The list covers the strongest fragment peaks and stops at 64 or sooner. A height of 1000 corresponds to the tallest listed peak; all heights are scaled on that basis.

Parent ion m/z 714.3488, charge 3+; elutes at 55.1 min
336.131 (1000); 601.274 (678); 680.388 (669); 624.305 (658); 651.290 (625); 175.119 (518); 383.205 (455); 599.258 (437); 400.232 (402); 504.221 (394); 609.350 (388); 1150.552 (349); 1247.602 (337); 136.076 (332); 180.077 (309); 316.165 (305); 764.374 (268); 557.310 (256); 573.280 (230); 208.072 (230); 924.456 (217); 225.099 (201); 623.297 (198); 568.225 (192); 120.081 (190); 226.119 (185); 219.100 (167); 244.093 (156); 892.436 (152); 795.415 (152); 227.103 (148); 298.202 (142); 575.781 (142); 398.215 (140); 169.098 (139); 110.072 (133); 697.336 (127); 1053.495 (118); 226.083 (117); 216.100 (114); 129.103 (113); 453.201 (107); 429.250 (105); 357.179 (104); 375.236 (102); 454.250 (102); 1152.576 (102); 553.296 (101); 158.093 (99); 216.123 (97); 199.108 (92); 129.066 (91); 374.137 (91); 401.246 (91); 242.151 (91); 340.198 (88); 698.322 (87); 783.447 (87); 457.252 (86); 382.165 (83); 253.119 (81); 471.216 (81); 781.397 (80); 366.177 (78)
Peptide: AHQPAFLQ[+0.9840]PPEEDAPHSLR
Estimated confidence: low, 55%
Lower-ranked matches: AHQ[+0.9840]PAFLQPPEEDAPHSLR (very low, 25%); AHQPAFLQPPEEDAPHSLR isolated at M+1 (very low, 10%)
Interpreted peaks for the leading candidate: imm(H) 110.072, imm(F) 120.081, y1-NH3 158.093, y1 175.119, PAF internal 316.165, y3 375.236, b7^2 383.205, y7^2 398.215, PAFL internal 429.250, Q[+0.9840]PPE internal 453.201, PPEED internal 568.225, y10^2 575.781, y5 609.350, y11^2 624.305, y6 680.388, y7 795.415, y8 924.456, y9 1053.495, y10 1150.552, y11 1247.602

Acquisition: Species of origin: Homo sapiens. The protein sample was treated with trypsin for digestion. Fragmentation used: HCD.